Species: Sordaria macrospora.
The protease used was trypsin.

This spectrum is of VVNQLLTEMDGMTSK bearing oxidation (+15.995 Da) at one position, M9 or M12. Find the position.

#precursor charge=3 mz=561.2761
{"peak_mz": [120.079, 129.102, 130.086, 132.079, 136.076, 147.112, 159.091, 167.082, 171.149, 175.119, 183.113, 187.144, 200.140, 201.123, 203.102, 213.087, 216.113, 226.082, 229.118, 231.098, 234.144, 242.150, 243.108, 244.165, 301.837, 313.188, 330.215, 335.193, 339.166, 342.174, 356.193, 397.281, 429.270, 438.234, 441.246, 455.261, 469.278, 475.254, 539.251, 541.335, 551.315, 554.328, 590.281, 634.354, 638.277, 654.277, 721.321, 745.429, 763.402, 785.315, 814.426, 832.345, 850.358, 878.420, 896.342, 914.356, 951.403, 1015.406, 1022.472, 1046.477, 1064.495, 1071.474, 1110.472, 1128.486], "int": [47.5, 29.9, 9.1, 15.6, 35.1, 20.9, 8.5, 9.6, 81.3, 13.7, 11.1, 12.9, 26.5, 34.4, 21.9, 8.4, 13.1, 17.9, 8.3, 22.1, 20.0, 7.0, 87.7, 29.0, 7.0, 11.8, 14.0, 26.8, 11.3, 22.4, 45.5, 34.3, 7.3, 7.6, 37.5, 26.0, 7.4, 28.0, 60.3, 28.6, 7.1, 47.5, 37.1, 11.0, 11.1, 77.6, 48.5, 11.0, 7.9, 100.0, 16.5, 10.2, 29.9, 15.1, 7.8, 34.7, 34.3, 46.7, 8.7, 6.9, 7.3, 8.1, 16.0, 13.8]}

Ion(s) y(5) at 539.251 and y(6) at 654.277: match for M12, no match for M9. The modification lies on M12, hence VVNQLLTEMDGM[Oxidation]TSK.

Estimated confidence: secure
Peak annotations:
m/z 147.112: y(1)
m/z 234.144: y(2)
m/z 335.193: y(3)
m/z 539.251: y(5)
m/z 654.277: y(6)
m/z 785.315: y(7)
m/z 914.356: y(8)
m/z 1015.406: y(9)
m/z 1128.486: y(10)
m/z 313.188: b(3)
m/z 441.246: b(4)
m/z 554.328: b(5)
m/z 129.102: y(1)-H2O
m/z 130.086: y(1)-NH3
m/z 159.091: y(3)-H2O 2+
m/z 475.254: y(5)-CH4SO
m/z 590.281: y(6)-CH4SO
m/z 721.321: y(7)-CH4SO
m/z 850.358: y(8)-CH4SO
m/z 896.342: y(8)-H2O
m/z 951.403: y(9)-CH4SO
m/z 1064.495: y(10)-CH4SO
m/z 1110.472: y(10)-H2O
m/z 171.149: a(2)
m/z 342.174: int. VNQ
m/z 356.193: int. NQL
m/z 455.261: int. VNQL
m/z 469.278: int. NQLL